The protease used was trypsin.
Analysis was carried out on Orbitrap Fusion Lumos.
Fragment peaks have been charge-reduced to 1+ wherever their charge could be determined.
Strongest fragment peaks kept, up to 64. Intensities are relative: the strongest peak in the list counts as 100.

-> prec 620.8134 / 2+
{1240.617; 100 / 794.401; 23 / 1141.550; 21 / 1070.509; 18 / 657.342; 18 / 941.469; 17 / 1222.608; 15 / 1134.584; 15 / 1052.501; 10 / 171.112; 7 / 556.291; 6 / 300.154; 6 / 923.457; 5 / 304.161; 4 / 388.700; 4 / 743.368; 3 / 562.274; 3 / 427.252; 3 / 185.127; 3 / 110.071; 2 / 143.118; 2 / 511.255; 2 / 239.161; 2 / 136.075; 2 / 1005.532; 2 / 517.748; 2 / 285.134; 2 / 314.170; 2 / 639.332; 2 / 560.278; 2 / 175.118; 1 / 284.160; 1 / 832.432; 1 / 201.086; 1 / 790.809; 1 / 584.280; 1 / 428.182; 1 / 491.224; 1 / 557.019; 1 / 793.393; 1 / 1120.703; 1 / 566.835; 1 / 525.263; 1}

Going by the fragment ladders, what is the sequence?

The precursor, m/z 620.8134 with charge state 2+, has neutral mass 1239.612 Da.

Here is the y series, read from the C-terminus and starting from water plus a proton (19.018):
y1 185.127: +166.109 = R(+10.01)
y2 314.170: +129.043 = E
y3 427.252: +113.082 = L/I
y4 556.291: +129.039 = E
y5 657.342: +101.051 = T
y6 794.401: +137.059 = H
y7 941.469: +147.068 = F
y8 1070.509: +129.040 = E
y9 1141.550: +71.041 = A
Final y -> MH+: 99.07 = V

With a proton (1.007) as the starting point, the b ladder from the N-terminus reads:
b2 171.112: +170.105 = a gap that fits A + V, or G + L/I (order open)
b3 300.154: +129.042 = E
b5 584.280: +284.126 = a gap that fits F + H (order open)

matched_peptide = VAEFHTELER[Label:13C(6)15N(4)]; calculated_mass = 1239.612 Da. The mass differences alone cannot distinguish L from I.

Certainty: 99%
Explained peaks: 110.07: imm H, 143.12: a2, 171.11: b2, 185.13: y1, 201.09: internal-AE, 285.13: internal-FH, 300.15: b3, 314.17: y2, 388.70: y6-H2O^2, 427.25: y3, 556.29: y4, 562.27: y9-H2O^2, 584.28: b5, 639.33: y5-H2O, 657.34: y5, 794.40: y6, 923.46: y7-H2O, 941.47: y7, 1052.50: y8-H2O, 1070.51: y8, 1141.55: y9, 1240.62: precursor